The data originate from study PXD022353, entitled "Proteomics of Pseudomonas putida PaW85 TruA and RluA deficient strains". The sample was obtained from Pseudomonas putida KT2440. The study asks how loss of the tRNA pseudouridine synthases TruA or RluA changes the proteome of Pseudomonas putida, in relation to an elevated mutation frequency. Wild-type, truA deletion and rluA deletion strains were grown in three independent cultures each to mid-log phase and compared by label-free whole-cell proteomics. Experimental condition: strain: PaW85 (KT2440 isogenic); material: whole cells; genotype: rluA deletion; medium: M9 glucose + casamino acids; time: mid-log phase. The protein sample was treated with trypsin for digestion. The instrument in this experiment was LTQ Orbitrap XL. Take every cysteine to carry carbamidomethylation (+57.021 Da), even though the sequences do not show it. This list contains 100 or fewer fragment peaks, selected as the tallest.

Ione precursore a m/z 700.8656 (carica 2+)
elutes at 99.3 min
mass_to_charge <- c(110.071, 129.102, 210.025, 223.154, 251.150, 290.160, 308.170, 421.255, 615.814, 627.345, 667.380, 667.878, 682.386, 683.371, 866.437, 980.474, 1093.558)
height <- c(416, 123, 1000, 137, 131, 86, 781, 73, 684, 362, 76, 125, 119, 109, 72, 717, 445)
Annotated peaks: [(866.437, "y7"), (980.474, "y8"), (1093.558, "y9"), (615.814, "y10++"), (308.170, "b3"), (421.255, "b4"), (290.160, "b3-H2O"), (223.154, "HI-CO internal"), (251.150, "HI internal"), (110.071, "H immonium")]
ID: AVHINTQFEVSR, probability 0.90
Molecular formula: C61H97N19O19
Calculated monoisotopic mass: 1399.7208 Da
Precursor error: -3.0 ppm
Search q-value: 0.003
Protein's organism: Pseudomonas putida
Precursor neutral mass: 1399.717 Da
Order not fixed by the main ion series: A1-V2, T6-R12